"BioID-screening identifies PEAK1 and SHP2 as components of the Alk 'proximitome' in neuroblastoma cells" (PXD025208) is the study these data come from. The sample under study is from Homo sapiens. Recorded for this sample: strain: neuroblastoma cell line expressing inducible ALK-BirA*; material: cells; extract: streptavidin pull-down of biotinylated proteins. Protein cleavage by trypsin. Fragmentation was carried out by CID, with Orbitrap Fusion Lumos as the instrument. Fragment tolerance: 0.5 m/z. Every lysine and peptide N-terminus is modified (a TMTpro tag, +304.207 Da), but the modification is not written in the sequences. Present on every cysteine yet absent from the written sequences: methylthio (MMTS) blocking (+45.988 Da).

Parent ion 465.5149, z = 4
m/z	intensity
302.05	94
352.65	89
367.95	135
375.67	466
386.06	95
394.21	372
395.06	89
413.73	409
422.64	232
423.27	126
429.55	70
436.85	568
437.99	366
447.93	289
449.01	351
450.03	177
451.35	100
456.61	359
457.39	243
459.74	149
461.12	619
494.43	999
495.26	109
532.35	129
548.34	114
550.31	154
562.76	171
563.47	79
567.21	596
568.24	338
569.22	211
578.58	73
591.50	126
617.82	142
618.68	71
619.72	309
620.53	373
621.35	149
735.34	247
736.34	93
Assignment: GSTAGGHGPERPK, 0.99
Elemental formula: C67[13C]14H133N21[15N]4O24; Calculated monoisotopic mass: 1858.0306 Da; Precursor error: -0.1 ppm; Matched intensity: 46%; Cleavages seen: 8 of 12; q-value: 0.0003; Protein: Anoctamin-8 (ANO8, Q9HCE9); Residues: 952-964; Measured neutral mass: 1858.030 Da; Order taken from the database: G1-T3, G8-E10
Annotated peaks: [(375.67, "y7 3+"), (413.73, "y9 3+"), (436.85, "b7 2+"), (451.35, "y1"), (461.12, "prec-H2O 4+"), (494.43, "y6 2+"), (532.35, "b3-H2O"), (548.34, "y2"), (550.31, "b3"), (562.76, "y7 2+"), (578.58, "b10 2+"), (591.50, "y8 2+"), (619.72, "y9 2+"), (735.34, "b6"), (736.34, "b6 iso1")]